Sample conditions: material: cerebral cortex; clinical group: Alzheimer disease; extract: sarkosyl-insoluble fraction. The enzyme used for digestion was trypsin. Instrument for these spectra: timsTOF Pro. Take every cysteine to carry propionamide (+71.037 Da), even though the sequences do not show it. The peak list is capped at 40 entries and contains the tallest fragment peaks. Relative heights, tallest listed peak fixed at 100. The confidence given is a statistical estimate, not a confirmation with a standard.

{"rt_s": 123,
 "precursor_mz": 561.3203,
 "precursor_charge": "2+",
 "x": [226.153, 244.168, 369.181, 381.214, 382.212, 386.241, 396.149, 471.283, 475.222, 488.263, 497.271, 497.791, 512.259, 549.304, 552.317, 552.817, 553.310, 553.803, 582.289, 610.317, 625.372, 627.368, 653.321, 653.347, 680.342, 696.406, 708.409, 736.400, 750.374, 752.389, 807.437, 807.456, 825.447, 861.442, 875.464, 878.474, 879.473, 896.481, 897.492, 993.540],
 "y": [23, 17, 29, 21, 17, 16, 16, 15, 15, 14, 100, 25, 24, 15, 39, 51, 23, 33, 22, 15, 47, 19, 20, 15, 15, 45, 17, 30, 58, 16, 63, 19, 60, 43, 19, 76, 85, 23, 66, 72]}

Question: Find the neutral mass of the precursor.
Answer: The calculation (m/z − 1.00728) × 2 returns 1120.626 Da.

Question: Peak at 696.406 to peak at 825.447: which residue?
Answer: With a residue mass of 129.043, glutamate (E) matches the gap of 129.041.

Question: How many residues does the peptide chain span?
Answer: 12 residues long.

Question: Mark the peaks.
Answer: {"244.168": "y2+ +PK", "386.241": "y4+ +AA", "625.372": "y7+ +PAA", "696.406": "y8+ +A", "825.447": "y9+ +E", "896.481": "y10+ +A", "993.540": "y11+ +P", "226.153": "b2+ +KP", "497.271": "b5+ +AEA", "736.400": "b8+ +PAA", "807.437": "b9+ +A", "878.474": "b10+ +A", "488.263": "b11++ +P", "861.442": "b10-NH3+", "708.409": "a8+", "552.317": "precursor-H2O++", "382.212": "internal PAAAA", "552.817": "precursor-H2O++ iso1", "879.473": "b10+ iso1"}

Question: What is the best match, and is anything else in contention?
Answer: KPAEAPAAAAPK
Assignment confidence: 99%
Close rivals: nothing close

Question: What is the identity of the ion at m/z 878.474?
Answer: That's b10+ at m/z 878.474, in other words the first 10 residues (KPAEAPAAAA), charge 1+.

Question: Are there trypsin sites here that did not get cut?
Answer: None present.